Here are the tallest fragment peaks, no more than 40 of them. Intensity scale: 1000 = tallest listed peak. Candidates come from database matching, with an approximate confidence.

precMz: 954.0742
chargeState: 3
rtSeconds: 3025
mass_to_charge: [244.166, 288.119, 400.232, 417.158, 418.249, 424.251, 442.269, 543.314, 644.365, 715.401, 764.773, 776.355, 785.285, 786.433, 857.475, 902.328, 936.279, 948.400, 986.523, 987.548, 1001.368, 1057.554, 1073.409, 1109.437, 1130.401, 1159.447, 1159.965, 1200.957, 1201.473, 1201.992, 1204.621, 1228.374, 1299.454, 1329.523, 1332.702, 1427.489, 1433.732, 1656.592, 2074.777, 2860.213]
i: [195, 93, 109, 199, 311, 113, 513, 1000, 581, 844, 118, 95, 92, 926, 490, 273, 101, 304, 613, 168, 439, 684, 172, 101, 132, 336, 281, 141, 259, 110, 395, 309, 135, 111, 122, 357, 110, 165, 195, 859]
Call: SEAEGEDDS(+79.97)VEAQTQFAEAAATTPTPK
Reliability: 95%
Other possibilities: none found
Chemical formula: C115H179N30O53P; Calculated mass: 2859.1971 Da; Precursor mass error: +1.3 ppm; Cleavages seen: 13 of 26; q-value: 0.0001
Annotation: 244.166 -> y(2); 288.119 -> b(3); 417.158 -> b(4); 424.251 -> y(4)-H2O; 442.269 -> y(4); 543.314 -> y(5); 644.365 -> y(6); 715.401 -> y(7); 786.433 -> y(8); 857.475 -> y(9); 948.400 -> parent-NH3 3+; 986.523 -> y(10); 1001.368 -> b(10)-H3PO4; 1057.554 -> y(11); 1204.621 -> y(12); 1329.523 -> b(13)-H3PO4; 1427.489 -> b(13); 1433.732 -> y(14); 1656.592 -> b(15); 2074.777 -> b(19); 2860.213 -> parent

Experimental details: Sample conditions: organism: Physcomitrella patens. The digesting enzyme was trypsin. MS used: TripleTOF 5600.